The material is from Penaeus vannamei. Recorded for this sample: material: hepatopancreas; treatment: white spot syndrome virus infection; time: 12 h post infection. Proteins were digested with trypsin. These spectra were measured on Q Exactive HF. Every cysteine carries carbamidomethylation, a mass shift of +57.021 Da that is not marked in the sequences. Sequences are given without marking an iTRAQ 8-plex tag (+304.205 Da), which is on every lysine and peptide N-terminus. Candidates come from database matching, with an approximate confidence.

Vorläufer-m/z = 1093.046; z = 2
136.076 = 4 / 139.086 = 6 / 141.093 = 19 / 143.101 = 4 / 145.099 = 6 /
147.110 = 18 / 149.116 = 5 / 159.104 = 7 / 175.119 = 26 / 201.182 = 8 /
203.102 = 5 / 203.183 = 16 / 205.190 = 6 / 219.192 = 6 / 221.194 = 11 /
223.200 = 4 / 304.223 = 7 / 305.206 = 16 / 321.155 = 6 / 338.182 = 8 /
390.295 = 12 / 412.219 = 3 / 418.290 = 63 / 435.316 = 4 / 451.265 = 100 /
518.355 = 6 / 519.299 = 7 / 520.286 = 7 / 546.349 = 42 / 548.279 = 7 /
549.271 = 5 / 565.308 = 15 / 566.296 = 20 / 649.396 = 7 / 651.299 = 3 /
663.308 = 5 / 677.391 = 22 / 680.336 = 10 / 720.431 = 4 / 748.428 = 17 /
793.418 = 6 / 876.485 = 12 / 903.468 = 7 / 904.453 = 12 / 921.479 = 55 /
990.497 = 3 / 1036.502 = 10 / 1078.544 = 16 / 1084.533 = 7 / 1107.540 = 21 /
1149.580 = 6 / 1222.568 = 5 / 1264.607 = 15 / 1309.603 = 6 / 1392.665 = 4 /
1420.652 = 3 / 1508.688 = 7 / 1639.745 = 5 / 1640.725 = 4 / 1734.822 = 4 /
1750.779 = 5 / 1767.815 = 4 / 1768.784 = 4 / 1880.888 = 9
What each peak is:
mz,ion
175.119,y1
338.182,y2
451.265,y3
566.296,y4
680.336,y5
793.418,y6
921.479,y7
1036.502,y8
1107.540,y9
1222.568,y10
1309.603,y11
1508.688,y13
1639.745,y14
1767.815,y15
418.290,b1
546.349,b2
677.391,b3
748.428,b4
876.485,b5
1078.544,b7
1149.580,b8
1264.607,b9
1392.665,b10
1734.822,b13
321.155,y2-17
548.279,y4-18
549.271,y4-17
663.308,y5-17
904.453,y7-17
1420.652,y12-17
1750.779,y15-17
390.295,a1
518.355,a2
649.396,a3
720.431,a4
1084.533,precursor-17^2
136.076,imm(Y)
Hits:
1. LQMAQSDAN(+0.98)QINN(+0.98)LYR 65%
2. LQMAQSDAN(+0.98)QIN(+0.98)NLYR 30%
Too few site-determining ions to place the modification firmly.